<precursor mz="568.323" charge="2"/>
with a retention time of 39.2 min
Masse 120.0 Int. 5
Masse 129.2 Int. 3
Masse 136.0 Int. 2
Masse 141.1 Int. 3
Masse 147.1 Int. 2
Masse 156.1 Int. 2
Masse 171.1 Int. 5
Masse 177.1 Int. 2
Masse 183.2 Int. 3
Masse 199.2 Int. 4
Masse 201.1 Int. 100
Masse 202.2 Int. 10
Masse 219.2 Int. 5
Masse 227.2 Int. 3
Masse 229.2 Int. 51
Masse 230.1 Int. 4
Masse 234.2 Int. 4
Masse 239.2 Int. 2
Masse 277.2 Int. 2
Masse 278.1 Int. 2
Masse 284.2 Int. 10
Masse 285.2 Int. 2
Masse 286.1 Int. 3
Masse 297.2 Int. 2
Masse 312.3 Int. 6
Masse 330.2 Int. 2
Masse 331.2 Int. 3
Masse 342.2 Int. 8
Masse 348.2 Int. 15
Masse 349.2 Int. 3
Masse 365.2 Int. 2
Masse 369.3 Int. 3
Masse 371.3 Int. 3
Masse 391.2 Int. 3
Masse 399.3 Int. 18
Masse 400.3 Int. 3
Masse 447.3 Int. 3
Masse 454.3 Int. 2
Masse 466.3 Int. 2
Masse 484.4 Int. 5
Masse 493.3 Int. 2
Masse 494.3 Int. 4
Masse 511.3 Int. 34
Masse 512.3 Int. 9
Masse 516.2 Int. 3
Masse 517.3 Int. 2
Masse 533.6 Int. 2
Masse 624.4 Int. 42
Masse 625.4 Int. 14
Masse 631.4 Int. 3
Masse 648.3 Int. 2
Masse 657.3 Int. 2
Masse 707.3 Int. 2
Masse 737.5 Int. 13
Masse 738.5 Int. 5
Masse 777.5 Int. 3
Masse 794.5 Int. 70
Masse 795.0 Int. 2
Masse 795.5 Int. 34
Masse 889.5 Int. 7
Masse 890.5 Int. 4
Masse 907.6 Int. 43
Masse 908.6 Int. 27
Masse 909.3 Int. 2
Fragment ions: 129.2 (y1-H2O+), 136.0 (imm. Y), 147.1 (y1+), 201.1 (a2+), 229.2 (b2+), 234.2 (y2+), 331.2 (y3-NH3+), 342.2 (b3+), 348.2 (y3+), 369.3 (y6++), 371.3 (a4+), 399.3 (b4+), 400.3 (b4+ isotope), 454.3 (y8++), 484.4 (a5+), 493.3 (y4-H2O+), 511.3 (y4+), 624.4 (y5+), 737.5 (y6+), 738.5 (y6+ isotope), 777.5 (y7-NH3+), 794.5 (y7+), 889.5 (y8-H2O+), 907.6 (y8+), 908.6 (y8+ isotope)
Putative IDs:
  DILGIIYNSK, 0.99
PTMs: none
Molecular formula: C52H86N12O16
Calculated monoisotopic mass: 1134.6285 Da
Explained intensity: 73%
Bond coverage: 8 of 9
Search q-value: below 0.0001
Protein: Uncharacterized protein (Nmar_0110, A9A149)
Position in protein: 70-79
Taxon: Nitrosopumilus maritimus
Order not shown by the fragments: D1-I2

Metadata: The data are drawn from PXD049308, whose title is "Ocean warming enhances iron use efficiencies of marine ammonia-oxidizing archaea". This sample is of Nitrosopumilus maritimus SCM1 origin. Sample conditions: strain: SCM1; material: whole cells; medium: trace metal clean medium with 1 mM ammonia. Cleaved with trypsin. Instrument: Orbitrap Fusion. MS2 resolution: low (0.5 m/z tolerance).